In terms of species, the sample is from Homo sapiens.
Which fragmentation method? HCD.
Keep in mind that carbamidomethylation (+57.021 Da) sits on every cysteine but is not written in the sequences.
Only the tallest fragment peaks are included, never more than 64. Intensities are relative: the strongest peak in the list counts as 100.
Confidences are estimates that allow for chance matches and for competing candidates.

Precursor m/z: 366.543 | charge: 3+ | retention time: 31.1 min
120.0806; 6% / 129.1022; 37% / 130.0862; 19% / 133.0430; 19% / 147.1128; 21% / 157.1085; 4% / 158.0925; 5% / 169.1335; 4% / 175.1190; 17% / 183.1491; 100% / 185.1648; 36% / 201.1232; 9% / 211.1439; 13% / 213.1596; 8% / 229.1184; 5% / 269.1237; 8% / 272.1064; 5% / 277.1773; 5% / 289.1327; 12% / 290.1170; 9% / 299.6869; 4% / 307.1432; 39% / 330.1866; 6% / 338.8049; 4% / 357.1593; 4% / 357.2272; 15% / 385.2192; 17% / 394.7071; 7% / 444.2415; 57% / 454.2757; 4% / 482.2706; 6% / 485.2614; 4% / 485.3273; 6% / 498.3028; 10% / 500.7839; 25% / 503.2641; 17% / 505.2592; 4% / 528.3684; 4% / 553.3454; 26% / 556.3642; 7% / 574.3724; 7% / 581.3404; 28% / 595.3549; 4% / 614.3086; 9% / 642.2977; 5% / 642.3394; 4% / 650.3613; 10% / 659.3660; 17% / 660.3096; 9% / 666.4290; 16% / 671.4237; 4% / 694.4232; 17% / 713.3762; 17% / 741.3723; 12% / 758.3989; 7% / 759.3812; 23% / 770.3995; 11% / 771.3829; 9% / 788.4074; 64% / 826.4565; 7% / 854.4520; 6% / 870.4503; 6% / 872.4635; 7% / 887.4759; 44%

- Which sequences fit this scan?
  - PIVERPVCK: 99%

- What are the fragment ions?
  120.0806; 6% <n/a> / 129.1022; 37% <y1-H2O> / 130.0862; 19% <y1-NH3> / 133.0430; 19% <imm(C(cam))> / 147.1128; 21% <y1> / 157.1085; 4% <n/a> / 158.0925; 5% <n/a> / 169.1335; 4% <n/a> / 175.1190; 17% <n/a> / 183.1491; 100% <a2> / 185.1648; 36% <int(IV-CO)> / 201.1232; 9% <int(VE-CO)> / 211.1439; 13% <b2> / 213.1596; 8% <int(IV)> / 229.1184; 5% <int(VE)> / 269.1237; 8% <n/a> / 272.1064; 5% <n/a> / 277.1773; 5% <n/a> / 289.1327; 12% <y2-H2O> / 290.1170; 9% <y2-NH3> / 299.6869; 4% <n/a> / 307.1432; 39% <y2> / 330.1866; 6% <y5^2> / 338.8049; 4% <n/a> / 357.1593; 4% <int(PVC)> / 357.2272; 15% <n/a> / 385.2192; 17% <int(VER)> / 394.7071; 7% <y6^2> / 444.2415; 57% <y7^2> / 454.2757; 4% <n/a> / 482.2706; 6% <int(VERP)> / 485.2614; 4% <n/a> / 485.3273; 6% <n/a> / 498.3028; 10% <int(IVER)> / 500.7839; 25% <y8^2> / 503.2641; 17% <y4> / 505.2592; 4% <n/a> / 528.3684; 4% <n/a> / 553.3454; 26% <n/a> / 556.3642; 7% <n/a> / 574.3724; 7% <n/a> / 581.3404; 28% <n/a> / 595.3549; 4% <b5> / 614.3086; 9% <n/a> / 642.2977; 5% <n/a> / 642.3394; 4% <y5-NH3> / 650.3613; 10% <n/a> / 659.3660; 17% <y5> / 660.3096; 9% <n/a> / 666.4290; 16% <n/a> / 671.4237; 4% <n/a> / 694.4232; 17% <n/a> / 713.3762; 17% <n/a> / 741.3723; 12% <n/a> / 758.3989; 7% <n/a> / 759.3812; 23% <n/a> / 770.3995; 11% <y6-H2O> / 771.3829; 9% <y6-NH3> / 788.4074; 64% <y6> / 826.4565; 7% <n/a> / 854.4520; 6% <n/a> / 870.4503; 6% <y7-NH3> / 872.4635; 7% <n/a> / 887.4759; 44% <y7>

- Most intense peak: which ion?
  For m/z 183.1491, the assignment is a2: the first 2 residues (PI), charge 1+, minus CO.